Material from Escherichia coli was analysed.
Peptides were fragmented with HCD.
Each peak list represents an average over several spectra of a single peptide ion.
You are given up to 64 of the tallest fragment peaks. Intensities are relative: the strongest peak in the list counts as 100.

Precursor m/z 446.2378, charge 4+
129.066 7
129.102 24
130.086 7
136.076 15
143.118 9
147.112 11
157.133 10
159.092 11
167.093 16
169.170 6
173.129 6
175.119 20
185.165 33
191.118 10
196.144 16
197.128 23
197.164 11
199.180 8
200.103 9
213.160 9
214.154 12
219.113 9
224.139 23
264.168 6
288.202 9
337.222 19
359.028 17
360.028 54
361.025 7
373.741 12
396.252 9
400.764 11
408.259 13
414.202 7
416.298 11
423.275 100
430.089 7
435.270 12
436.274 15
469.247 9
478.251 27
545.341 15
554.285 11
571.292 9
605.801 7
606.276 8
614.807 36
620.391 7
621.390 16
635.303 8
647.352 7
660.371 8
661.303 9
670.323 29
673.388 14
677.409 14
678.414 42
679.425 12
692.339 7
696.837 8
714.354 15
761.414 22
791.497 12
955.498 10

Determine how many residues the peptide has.
The peptide has 14 residues.

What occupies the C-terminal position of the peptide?
It is lysine (K).

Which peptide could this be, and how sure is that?
QLIAQSWH(+57.02)TDEIRK
Certainty: very strong, 99%

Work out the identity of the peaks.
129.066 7 none
129.102 24 y1-H2O
130.086 7 y1-NH3
136.076 15 none
143.118 9 none
147.112 11 y1
157.133 10 none
159.092 11 immonium W
167.093 16 none
169.170 6 none
173.129 6 none
175.119 20 none
185.165 33 none
191.118 10 none
196.144 16 none
197.128 23 none
197.164 11 none
199.180 8 none
200.103 9 none
213.160 9 none
214.154 12 a2
219.113 9 none
224.139 23 b2-H2O
264.168 6 y4-H2O 2+
288.202 9 none
337.222 19 b3-H2O
359.028 17 none
360.028 54 none
361.025 7 none
373.741 12 none
396.252 9 none
400.764 11 none
408.259 13 b4-H2O
414.202 7 none
416.298 11 y3
423.275 100 none
430.089 7 none
435.270 12 none
436.274 15 none
469.247 9 y7-H2O 2+
478.251 27 y7 2+
545.341 15 y4
554.285 11 none
571.292 9 y8 2+
605.801 7 y9-H2O 2+
606.276 8 none
614.807 36 y9 2+
620.391 7 none
621.390 16 none
635.303 8 none
647.352 7 none
660.371 8 y5
661.303 9 none
670.323 29 y10-NH3 2+
673.388 14 none
677.409 14 none
678.414 42 none
679.425 12 none
692.339 7 none
696.837 8 none
714.354 15 y11 2+
761.414 22 y6
791.497 12 none
955.498 10 y7

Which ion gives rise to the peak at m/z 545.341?
You are looking at y4 at m/z 545.341, which corresponds to the last 4 residues (EIRK), charge 1+.

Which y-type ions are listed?
y1, y3, y4, y5, y6, y7, y8, y9 and y11.

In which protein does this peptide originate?
Phosphoenolpyruvate carboxylase (ppc, P00864), residues 180 to 193.